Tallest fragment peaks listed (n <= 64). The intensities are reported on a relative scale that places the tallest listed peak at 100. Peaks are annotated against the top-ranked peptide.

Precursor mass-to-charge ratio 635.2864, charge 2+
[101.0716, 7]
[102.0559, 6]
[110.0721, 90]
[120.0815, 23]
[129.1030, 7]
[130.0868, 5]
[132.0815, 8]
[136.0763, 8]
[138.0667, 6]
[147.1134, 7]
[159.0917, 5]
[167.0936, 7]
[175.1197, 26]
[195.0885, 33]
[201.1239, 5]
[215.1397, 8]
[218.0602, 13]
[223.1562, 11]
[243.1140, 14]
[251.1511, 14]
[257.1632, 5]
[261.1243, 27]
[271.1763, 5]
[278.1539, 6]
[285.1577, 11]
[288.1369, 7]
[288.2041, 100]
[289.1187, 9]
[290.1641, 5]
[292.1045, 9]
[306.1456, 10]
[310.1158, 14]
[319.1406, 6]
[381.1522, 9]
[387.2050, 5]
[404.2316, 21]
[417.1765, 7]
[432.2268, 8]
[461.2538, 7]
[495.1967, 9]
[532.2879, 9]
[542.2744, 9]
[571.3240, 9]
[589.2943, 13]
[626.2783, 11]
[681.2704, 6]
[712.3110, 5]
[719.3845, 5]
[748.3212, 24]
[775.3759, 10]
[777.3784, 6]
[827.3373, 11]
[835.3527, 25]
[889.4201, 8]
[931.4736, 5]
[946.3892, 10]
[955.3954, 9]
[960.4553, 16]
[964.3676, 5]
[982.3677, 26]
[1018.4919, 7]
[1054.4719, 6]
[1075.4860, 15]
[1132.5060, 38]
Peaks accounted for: 102.0559 [Imm-E], 110.0721 [Imm-H], 159.0917 [Imm-W], 167.0936 [a2], 175.1197 [y1], 195.0885 [b2], 271.1763 [y2-NH3], 288.2041 [y2], 292.1045 [b3-H2O], 310.1158 [b3], 381.1522 [b4], 495.1967 [b5], 589.2943 [y5], 626.2783 [precursor-H2O^2], 681.2704 [b6], 775.3759 [y6], 889.4201 [y7], 960.4553 [y8], 982.3677 [b9], 1075.4860 [y9], 1132.5060 [y10]
Suggested sequence: HGDANWGEDLR (confident)
Modified residues: none
Elemental formula: C53H76N18O19
Calculated monoisotopic mass: 1268.5534 Da
Error: +3.8 ppm
Cleavages seen: 8 of 10
Species: Homo sapiens

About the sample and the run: Organism of origin: Homo sapiens. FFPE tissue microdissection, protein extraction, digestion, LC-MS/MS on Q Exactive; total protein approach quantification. Tandem mass spectra were obtained by HCD.